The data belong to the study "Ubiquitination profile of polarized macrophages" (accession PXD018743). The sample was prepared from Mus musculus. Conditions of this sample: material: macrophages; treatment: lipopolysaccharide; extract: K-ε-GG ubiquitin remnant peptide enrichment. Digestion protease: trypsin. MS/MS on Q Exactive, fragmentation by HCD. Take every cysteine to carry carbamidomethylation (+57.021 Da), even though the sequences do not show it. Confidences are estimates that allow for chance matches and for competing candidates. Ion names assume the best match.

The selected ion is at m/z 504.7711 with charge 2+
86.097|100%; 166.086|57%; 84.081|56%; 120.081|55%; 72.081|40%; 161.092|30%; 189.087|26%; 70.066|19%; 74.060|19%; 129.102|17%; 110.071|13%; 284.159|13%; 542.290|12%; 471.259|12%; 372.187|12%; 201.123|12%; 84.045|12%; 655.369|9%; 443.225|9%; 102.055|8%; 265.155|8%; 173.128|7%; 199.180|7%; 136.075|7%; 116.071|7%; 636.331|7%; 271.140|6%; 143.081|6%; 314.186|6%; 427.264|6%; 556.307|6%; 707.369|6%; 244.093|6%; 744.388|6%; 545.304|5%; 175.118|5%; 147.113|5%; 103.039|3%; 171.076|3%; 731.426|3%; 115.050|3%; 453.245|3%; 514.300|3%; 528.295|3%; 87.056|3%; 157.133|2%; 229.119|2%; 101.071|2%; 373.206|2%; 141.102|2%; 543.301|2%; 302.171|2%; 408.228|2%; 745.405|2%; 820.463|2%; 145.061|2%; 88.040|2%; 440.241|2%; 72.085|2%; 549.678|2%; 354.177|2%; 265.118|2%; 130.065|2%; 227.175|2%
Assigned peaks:
mz,ion
166.086,y1
265.155,y2
636.331,y4
707.369,y5
820.463,y6
189.087,b2
302.171,b3
373.206,b4
744.388,b6
171.076,b2-H2O
284.159,b3-H2O
74.060,a1
161.092,a2
173.128,int SL-CO
201.123,int SL
229.119,int EV
354.177,int K(+114.04)E-H2O
372.187,int K(+114.04)E
427.264,int LAK(+114.04)
443.225,int AK(+114.04)E
453.245,int K(+114.04)EV-H2O
471.259,int K(+114.04)EV
514.300,int SLAK(+114.04)
542.290,int AK(+114.04)EV
556.307,int LAK(+114.04)E
72.081,immonium V
84.045,immonium E-H2O
86.097,immonium L/I
102.055,immonium E
120.081,immonium F
ID: TSLAK(+114.04)EVF - 98%
Modifications: a diglycine remnant of ubiquitin on K5
Calculated monoisotopic mass: 1007.5288 Da
Error: -1.1 ppm
Intensity explained: 69%
Bonds covered: 5 of 7
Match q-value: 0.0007
Measured neutral mass: 1007.528 Da
Cleavage: one end was not made by the enzyme